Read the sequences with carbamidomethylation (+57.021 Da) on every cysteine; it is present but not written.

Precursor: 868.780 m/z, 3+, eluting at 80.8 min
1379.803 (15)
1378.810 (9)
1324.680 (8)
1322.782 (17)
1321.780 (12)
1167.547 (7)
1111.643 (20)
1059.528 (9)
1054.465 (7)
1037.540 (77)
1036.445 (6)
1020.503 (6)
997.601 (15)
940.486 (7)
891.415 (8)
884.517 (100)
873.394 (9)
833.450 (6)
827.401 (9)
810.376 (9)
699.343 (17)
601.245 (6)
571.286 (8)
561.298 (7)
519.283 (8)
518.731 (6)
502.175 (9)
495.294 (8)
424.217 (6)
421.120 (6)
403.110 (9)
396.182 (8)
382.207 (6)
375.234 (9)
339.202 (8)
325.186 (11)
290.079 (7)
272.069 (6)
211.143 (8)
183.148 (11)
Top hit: ECMVVK(carb)TYLISSIPLQGAFNYK, probability 90%
Calculated monoisotopic mass: 2603.3128 Da
Matched intensity: 48%
Bond coverage: 11 of 21
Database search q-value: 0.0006
Protein match: Prolactin-inducible protein (PIP, P12273)
Location: 64-85
Taxon: Homo sapiens
Precursor neutral mass: 2603.318 Da
Order taken from the database: E1-C2, V4-Y8, S11-I13, G17-A18, N20-K22
Ions assigned: 424.217: y3; 571.286: y4; 699.343: y6; 827.401: y7; 940.486: y8; 1037.540: y9; 1324.680: y12; 290.079: b2; 421.120: b3; 1054.465: b8; 1167.547: b9; 810.376: y7-NH3; 1020.503: y9-NH3; 272.069: b2-H2O; 403.110: b3-H2O; 502.175: b4-H2O; 601.245: b5-H2O; 873.394: b7-H2O; 1036.445: b8-H2O; 518.731: b8-H2O^2+; 183.148: internal IP-CO; 211.143: internal IP; 339.202: internal PLQ

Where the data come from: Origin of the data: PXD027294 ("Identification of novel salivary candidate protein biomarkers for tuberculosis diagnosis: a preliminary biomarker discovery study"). The origin of the sample is Homo sapiens. Sample conditions: material: saliva. Enzyme: trypsin. Precursors were fragmented using HCD; instrument: Q Exactive.